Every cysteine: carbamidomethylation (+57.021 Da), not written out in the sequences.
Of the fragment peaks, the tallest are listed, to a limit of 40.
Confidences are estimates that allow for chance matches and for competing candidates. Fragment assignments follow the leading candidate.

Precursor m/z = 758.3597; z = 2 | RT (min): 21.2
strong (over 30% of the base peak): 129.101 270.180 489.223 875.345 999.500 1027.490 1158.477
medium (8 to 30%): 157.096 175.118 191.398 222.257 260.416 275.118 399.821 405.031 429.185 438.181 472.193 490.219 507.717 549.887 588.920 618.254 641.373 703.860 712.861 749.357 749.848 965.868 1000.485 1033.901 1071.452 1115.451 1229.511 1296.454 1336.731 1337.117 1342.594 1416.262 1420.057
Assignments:
y1: 175.118
y4: 489.223
y5: 618.254
y7: 875.345
y7^2+: 438.181
b2: 157.096
b3: 270.180
b7: 641.373
b10: 1027.490
y4-17: 472.193
y8-17^2+: 507.717
y9-17: 1071.452
y10-17: 1158.477
y11-17: 1229.511
y12-17: 1342.594
a2: 129.101
a10: 999.500
p-18^2+: 749.357
p-17^2+: 749.848
Rank 1: GVLASGRPCEPGCR [good, 90%]
Mods: only the fixed ones; Precursor error: -2.2 ppm; Intensity explained: 71%; Bond coverage: 6 of 13; Observed mass: 1514.705 Da

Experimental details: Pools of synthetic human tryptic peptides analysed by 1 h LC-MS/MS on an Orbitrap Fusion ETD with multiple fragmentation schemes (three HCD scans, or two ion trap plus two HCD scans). Frag. method: HCD. Sample: chemically synthesised peptides.